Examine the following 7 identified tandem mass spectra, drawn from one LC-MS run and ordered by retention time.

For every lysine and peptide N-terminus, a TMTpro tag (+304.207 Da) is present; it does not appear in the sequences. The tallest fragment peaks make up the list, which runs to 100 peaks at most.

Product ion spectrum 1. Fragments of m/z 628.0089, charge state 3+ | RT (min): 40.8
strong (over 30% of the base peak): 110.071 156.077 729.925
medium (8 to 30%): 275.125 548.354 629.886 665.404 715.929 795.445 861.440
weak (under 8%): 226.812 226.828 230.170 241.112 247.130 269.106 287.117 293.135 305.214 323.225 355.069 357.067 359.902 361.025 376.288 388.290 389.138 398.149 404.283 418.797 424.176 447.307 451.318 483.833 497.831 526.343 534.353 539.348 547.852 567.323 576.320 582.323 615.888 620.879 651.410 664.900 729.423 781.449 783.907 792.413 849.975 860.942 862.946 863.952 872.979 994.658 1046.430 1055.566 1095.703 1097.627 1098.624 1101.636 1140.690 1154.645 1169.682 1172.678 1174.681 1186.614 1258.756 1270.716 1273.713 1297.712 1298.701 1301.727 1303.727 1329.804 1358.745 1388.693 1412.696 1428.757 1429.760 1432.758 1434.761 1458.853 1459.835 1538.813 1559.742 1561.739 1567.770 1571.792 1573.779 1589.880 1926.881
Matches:
#1 VKGTTYAEMHH (99%)
Chemical formula: C71[13C]14H134N18[15N]4O23S
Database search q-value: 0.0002
Peak assignments:
110.071,imm H
156.077,y1
241.112,int(MH-CO)
269.106,int(MH)
275.125,y2-H2O
293.135,y2
305.214,cleaved tag
376.288,a1
398.149,int(EMH)
404.283,b1
418.797,b2^2
424.176,y3
447.307,b3^2
497.831,b4^2
539.348,b5-H2O^2
548.354,b5^2
620.879,b6-H2O^2
629.886,b6^2
665.404,b7^2
729.925,b8^2
795.445,b9^2
994.658,b4
1046.430,y9
1095.703,b5
1258.756,b6
1329.804,b7
1458.853,b8
1589.880,b9

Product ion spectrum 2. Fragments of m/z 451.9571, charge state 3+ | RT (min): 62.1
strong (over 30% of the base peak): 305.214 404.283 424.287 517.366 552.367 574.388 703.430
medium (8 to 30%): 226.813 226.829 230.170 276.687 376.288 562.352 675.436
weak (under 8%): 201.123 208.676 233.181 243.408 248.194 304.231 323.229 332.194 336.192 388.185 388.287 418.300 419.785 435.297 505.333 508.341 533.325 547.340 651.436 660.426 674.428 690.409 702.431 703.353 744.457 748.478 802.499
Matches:
#1 VLGEVTK (90%)
Chemical formula: C49[13C]14H110N10[15N]4O17
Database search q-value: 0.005
Peak assignments:
201.123,int(VT)
276.687,y2^2
305.214,cleaved tag
376.288,a1
404.283,b1
517.366,b2
552.367,y2
574.388,b3
651.436,y3
675.436,a4
703.430,b4
802.499,b5

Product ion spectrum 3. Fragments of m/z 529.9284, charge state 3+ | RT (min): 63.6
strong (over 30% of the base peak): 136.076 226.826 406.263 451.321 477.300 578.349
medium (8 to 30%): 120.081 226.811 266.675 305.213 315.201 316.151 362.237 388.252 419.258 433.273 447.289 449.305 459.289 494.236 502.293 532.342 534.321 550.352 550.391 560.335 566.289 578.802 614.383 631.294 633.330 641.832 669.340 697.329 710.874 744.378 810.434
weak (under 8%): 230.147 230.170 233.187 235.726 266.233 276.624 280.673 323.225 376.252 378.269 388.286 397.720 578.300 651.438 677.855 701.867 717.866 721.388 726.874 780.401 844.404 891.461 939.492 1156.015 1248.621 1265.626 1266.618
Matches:
#1 M[+15.9949]NMFLHGFDR (85%)
Chemical formula: C64[13C]7H107N17[15N]2O18S2
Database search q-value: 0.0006
Peak assignments:
120.081,imm F
305.213,cleaved tag
316.151,y5^2
494.236,y4
502.293,b2-CH4SO
566.289,b2
631.294,y5
633.330,b3-CH4SO
669.340,a3
697.329,b3
744.378,y6
780.401,b4-CH4SO
844.404,b4

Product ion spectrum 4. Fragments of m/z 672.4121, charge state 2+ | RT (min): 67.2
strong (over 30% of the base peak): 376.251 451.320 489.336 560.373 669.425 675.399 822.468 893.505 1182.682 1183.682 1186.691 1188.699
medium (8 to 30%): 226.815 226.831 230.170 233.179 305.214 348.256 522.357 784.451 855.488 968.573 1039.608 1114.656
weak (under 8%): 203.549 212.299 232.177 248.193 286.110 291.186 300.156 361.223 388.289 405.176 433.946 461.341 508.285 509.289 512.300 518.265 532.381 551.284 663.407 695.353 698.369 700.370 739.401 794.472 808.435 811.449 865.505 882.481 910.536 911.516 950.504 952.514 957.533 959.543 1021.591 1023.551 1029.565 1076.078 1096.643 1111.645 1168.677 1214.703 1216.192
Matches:
#1 ALADFAK (99%)
Chemical formula: C50[13C]14H104N10[15N]4O16
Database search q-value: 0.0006
Peak assignments:
300.156,int(LAD)
305.214,cleaved tag
348.256,a1
376.251,b1
405.176,int(ADFA)
451.320,y1
461.341,a2
489.336,b2
522.357,y2
532.381,a3
560.373,b3
663.407,prec-H2O^2
669.425,y3
675.399,b4
784.451,y4
794.472,a5
822.468,b5
855.488,y5
865.505,a6
893.505,b6
968.573,y6

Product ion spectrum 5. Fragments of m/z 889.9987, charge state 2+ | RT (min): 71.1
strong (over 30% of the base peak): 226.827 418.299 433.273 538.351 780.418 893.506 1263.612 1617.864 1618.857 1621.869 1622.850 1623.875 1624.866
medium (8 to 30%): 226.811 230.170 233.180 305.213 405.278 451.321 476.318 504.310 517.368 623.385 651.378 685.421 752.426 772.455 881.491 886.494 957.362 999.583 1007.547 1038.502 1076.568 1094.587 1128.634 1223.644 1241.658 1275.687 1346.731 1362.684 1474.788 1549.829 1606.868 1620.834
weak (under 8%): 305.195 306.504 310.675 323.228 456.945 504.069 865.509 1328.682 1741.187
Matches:
#1 QAFELNSFSK (99%)
Chemical formula: C69[13C]14H129N15[15N]4O23
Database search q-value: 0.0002
Peak assignments:
305.213,cleaved tag
405.278,a1
433.273,b1
451.321,y1
476.318,a2
504.310,b2
538.351,y2
623.385,a3
651.378,b3
685.421,y3
752.426,a4
772.455,y4
780.418,b4
865.509,a5
881.491,prec-NH3^2
886.494,y5
893.506,b5
999.583,y6
1007.547,b6
1076.568,b7-H2O
1094.587,b7
1128.634,y7
1223.644,b8-H2O
1241.658,b8
1275.687,y8
1328.682,b9
1346.731,y9

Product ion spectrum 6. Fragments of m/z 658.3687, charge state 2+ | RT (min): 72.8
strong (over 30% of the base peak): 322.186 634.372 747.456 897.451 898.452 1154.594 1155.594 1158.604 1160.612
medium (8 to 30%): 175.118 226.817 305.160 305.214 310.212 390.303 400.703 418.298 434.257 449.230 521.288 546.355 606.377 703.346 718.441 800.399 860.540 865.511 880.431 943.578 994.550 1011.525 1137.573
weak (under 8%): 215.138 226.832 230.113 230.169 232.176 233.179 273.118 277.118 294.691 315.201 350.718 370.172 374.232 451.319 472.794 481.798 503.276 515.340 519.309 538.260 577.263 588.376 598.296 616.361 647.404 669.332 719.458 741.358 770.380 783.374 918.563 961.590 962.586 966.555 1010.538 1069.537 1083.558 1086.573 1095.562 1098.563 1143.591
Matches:
#1 IQTAFEFR (99%)
Chemical formula: C55[13C]7H95N13[15N]2O16
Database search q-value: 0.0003
Peak assignments:
175.118,y1
305.160,y2-NH3
305.214,cleaved tag
322.186,y2
390.303,a1
418.298,b1
546.355,b2
598.296,y4
647.404,b3
669.332,y5
718.441,b4
770.380,y6
865.511,b5
880.431,y7-H2O
966.555,a6
994.550,b6
Likely co-fragmented peptide: ESILLTIPPGSQAGQR (3+), giving b2 521.288, b3 634.372, y7 703.346, b4 747.456, y8 800.399, b5 860.540, y9 897.451, b6 961.590, y10 1010.538

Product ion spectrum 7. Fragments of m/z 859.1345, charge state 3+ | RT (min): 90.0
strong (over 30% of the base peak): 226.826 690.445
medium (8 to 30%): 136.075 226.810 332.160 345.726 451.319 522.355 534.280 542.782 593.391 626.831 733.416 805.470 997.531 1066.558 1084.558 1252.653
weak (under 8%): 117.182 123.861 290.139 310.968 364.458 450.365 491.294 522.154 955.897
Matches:
#1 WLETYSPAYLLEDPAAK (99%)
Chemical formula: C109[13C]14H185N21[15N]4O34
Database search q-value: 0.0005
Peak assignments:
136.075,imm Y
332.160,int(PAY)
345.726,y4^2
451.319,y1
491.294,b1
522.355,y2
593.391,y3
690.445,y4
733.416,b3
805.470,y5
997.531,b5
1066.558,b6-H2O
1084.558,b6
1252.653,b8

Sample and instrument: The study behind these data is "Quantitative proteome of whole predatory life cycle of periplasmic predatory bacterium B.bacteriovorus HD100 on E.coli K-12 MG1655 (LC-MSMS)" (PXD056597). The origin of the sample is Bdellovibrio bacteriovorus HD100. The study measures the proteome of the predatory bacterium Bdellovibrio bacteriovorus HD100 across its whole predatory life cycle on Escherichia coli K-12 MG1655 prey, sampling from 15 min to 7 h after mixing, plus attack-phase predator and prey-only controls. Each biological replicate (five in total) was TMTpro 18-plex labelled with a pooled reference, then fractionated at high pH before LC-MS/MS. Recorded for this sample: strain: HD100 and K-12 MG1655; material: cell pellet; genotype: wild type; medium: Ca/HEPES buffer. The peptides result from digestion with trypsin. Run on Orbitrap Fusion Lumos.